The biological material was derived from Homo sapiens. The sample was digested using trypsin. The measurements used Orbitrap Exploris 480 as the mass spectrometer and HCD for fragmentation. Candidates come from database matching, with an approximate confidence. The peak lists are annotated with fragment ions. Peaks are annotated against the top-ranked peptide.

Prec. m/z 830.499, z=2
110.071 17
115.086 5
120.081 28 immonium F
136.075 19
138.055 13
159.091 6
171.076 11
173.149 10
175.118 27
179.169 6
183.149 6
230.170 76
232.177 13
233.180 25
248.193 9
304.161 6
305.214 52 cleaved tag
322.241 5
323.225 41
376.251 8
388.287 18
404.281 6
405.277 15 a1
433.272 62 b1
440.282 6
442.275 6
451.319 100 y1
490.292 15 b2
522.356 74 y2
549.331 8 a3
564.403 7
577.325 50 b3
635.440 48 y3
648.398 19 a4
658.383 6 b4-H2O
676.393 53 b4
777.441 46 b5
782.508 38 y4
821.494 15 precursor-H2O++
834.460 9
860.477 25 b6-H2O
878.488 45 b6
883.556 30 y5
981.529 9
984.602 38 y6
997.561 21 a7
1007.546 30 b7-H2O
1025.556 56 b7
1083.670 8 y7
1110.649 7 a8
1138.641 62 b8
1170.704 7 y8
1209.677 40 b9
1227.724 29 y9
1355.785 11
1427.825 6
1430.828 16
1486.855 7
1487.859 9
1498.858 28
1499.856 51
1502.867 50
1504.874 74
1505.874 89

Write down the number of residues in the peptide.
The peptide is 10 residues long.

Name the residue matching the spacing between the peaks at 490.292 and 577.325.
The match is serine (S): gap 87.033, residue mass 87.032.

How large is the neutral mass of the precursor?
Multiplying (m/z − 1.00728) by 2 gives a neutral mass of 1658.983 Da.

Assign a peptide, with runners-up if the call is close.
(tmtpro)-QGSVTTFLAK(tmtpro)
Probability: 99%
Other contenders: -

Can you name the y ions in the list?
y1, y2, y3, y4, y5, y6, y7, y8 and y9.